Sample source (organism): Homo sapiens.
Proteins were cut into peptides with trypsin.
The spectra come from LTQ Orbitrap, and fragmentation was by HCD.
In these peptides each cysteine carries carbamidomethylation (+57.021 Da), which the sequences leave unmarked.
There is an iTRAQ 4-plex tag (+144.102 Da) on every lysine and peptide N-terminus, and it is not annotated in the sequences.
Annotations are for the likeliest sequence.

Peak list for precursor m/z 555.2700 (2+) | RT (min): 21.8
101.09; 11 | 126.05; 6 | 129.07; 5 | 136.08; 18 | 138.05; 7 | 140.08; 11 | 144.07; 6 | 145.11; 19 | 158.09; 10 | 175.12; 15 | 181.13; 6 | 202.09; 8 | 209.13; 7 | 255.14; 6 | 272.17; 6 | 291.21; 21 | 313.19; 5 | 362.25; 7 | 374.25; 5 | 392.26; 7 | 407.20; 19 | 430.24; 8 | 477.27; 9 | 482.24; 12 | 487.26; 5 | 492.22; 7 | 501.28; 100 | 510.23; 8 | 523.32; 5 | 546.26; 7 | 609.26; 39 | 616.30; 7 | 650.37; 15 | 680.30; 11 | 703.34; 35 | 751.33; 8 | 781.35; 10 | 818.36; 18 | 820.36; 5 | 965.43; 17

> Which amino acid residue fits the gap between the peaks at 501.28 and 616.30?
The observed gap, 115.02, agrees with the residue mass of aspartate (D), 115.03.

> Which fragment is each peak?
145.11 intact tag, 158.09 y1-NH3, 175.12 y1, 255.14 y2-NH3, 272.17 y2, 407.20 b2, 430.24 y4, 501.28 y5, 546.26 parent-H2O 2+, 609.26 b4, 616.30 y6, 680.30 b5, 703.34 y7, 751.33 b6, 818.36 y8, 820.36 b7-H2O

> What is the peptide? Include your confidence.
FDSDAASPR
Confidence in the match: almost certain, 99%
Could also be: none found

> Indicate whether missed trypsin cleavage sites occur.
There are none.

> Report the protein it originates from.
HLA class I histocompatibility antigen, B alpha chain (HLA-B, P01889), residues 60 to 68; number of other genes with the same peptide: 1.

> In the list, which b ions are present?
b2, b4, b5 and b6.